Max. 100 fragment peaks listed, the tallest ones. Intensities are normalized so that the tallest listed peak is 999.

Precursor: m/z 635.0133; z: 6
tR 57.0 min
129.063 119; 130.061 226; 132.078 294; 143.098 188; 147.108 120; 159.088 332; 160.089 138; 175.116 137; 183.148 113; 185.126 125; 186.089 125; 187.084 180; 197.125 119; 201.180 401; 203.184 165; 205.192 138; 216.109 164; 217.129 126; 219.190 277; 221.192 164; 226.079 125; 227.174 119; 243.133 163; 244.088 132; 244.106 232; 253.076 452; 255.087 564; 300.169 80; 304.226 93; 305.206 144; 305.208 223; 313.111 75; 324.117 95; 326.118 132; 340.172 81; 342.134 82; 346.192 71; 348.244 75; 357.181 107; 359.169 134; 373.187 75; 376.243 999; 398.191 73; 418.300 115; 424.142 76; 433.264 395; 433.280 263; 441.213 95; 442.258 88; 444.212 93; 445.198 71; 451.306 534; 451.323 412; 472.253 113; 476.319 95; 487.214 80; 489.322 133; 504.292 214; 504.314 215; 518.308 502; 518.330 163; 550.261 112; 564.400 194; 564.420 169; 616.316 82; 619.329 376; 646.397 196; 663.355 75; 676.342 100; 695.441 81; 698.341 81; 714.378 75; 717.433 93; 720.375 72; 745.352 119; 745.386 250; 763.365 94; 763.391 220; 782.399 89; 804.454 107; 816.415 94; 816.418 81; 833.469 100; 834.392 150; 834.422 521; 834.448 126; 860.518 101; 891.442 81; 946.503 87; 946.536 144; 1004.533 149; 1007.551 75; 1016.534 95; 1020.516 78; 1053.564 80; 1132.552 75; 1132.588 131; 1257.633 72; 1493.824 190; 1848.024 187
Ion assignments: b1 = 376.24, b2 = 433.26, y1 = 451.32, a3 = 476.32, b3 = 504.31, y2 = 564.40, y8++ = 646.40, y3 = 695.44, b6-NH3 = 745.39, b7-NH3 = 816.42, y12++ = 860.52, b8 = 946.54, y10 = 1493.82
Sequences that fit:
1) (itraq8)-AGANGSALGQIIGWENIELISDRPLETMLK(itraq8) [probable, 90%]
PTMs: an iTRAQ 8-plex tag on the N-terminus and an iTRAQ 8-plex tag on K30
Theoretical neutral mass: 3804.0705 Da
Precursor mass error: -9.0 ppm
Explained intensity: 20%
Residues the ladder does not order: N4-L8, G9-E18, S21-D22, R23-T27

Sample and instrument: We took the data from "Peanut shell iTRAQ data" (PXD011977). Species: Arachis hypogaea. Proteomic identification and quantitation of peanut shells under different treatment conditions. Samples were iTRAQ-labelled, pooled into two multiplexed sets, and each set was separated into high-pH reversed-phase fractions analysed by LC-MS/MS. The proteins were cleaved with trypsin. For these measurements the instrument was TripleTOF 5600.